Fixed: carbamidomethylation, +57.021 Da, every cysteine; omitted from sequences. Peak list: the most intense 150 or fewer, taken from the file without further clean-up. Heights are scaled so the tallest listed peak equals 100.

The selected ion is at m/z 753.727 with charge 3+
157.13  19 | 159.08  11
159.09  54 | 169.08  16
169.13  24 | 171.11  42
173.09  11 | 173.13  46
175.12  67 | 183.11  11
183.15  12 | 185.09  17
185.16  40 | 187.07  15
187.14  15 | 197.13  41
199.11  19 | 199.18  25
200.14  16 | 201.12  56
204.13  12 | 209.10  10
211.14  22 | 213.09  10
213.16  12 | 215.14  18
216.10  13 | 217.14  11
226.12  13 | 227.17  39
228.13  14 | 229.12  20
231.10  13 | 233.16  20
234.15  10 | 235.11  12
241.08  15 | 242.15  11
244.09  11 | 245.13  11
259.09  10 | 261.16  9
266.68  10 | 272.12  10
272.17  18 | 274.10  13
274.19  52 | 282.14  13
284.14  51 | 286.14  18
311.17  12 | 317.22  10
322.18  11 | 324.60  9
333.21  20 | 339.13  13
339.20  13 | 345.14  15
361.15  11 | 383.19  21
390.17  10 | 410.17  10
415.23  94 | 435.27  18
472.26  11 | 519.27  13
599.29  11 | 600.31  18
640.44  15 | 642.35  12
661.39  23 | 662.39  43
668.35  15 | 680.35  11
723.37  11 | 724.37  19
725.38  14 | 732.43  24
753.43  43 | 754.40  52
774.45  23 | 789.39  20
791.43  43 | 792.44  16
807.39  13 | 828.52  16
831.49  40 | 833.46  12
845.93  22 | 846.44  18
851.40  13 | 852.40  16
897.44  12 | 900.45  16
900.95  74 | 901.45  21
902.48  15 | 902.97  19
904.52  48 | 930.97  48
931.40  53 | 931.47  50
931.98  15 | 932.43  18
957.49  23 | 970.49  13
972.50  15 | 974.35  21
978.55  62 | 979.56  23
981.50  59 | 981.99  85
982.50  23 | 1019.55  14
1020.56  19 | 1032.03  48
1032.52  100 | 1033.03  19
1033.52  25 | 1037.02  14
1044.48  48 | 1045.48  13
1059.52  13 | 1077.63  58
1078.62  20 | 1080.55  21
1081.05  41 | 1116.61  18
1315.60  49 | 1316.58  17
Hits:
- VPTTGIIEYPFDLENIIFR with a sodium ion in place of a proton (+21.982 Da) (unlocalised), 90%
Observed mass: 2258.159 Da
Explained peaks: y1 (175.12) | y2 (322.18) | y3 (435.27) | y5 (662.39) | y6 (791.43) | y7 (904.52) | y8 (1019.55) | y12 2+ (789.39) | y13 2+ (845.93) | y14 2+ (902.48) | y15 2+ (930.97) | y16 2+ (981.50) | y17 2+ (1032.03) | y18 2+ (1080.55) | b2 (197.13) | y16-H2O 2+ (972.50) | a2 (169.13) | y6 isotope (792.44) | y14 2+ isotope (902.97) | y16 2+ isotope (981.99) | y16 2+ 2nd isotope (982.50) | y17 2+ isotope (1032.52) | y17 2+ 2nd isotope (1033.03) | y18 2+ isotope (1081.05)

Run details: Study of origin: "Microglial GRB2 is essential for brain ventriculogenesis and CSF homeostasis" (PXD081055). Sample: Mus musculus. Protein cleavage by trypsin. Fragment spectra were generated by HCD and measured on Q Exactive Plus.